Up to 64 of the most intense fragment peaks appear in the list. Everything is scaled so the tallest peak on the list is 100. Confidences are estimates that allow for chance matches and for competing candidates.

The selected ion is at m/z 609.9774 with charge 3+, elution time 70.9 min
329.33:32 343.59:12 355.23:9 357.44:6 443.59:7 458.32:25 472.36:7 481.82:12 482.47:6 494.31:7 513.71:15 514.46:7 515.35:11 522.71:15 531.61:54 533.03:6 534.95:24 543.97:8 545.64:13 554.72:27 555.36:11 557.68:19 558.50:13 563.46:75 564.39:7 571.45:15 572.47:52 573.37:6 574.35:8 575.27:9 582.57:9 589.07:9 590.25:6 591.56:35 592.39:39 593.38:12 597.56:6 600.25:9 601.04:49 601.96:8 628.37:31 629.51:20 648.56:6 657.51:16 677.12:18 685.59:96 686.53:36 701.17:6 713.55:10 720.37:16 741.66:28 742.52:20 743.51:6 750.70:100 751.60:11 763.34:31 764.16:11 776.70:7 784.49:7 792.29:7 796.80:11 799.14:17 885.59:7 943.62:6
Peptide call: (+57.02)-VRGEESEVTVGGLEPGR
Posterior probability: 0.20
Lower-ranked matches: VRGEESE(+57.02)VTVGGLEPGR - 0.20; VRGE(+57.02)ESEVTVGGLEPGR - 0.15; VRGEE(+57.02)SEVTVGGLEPGR - 0.15
Interpreted peaks under the best match:
b14(2+) 750.70
y7 685.59
b10-H2O(2+) 563.46
b10(2+) 572.47
y12(2+) or b11(2+) 601.04
y7 13C 686.53
y3 329.33
b5 or y6 628.37
b14-H2O(2+) 741.66
y4 458.32
y11(2+) 557.68
b13-H2O(2+) 677.12
b15(2+) 799.14
y5 571.45
y9(2+) 443.59
b8(2+) 472.36
y8 784.49
y9 885.59
b8 943.62

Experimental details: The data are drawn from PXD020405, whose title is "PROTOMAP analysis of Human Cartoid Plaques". Sampled organism(s): Homo sapiens. Experimental condition: material: carotid atherosclerotic plaque tissue; clinical group: carotid atherosclerosis; method: SDS-PAGE in-gel tryptic digest, label-free LC-MS/MS; fraction: gel band 1. The digestion used trypsin. These are CID spectra. Fragment tolerance: 0.5 m/z.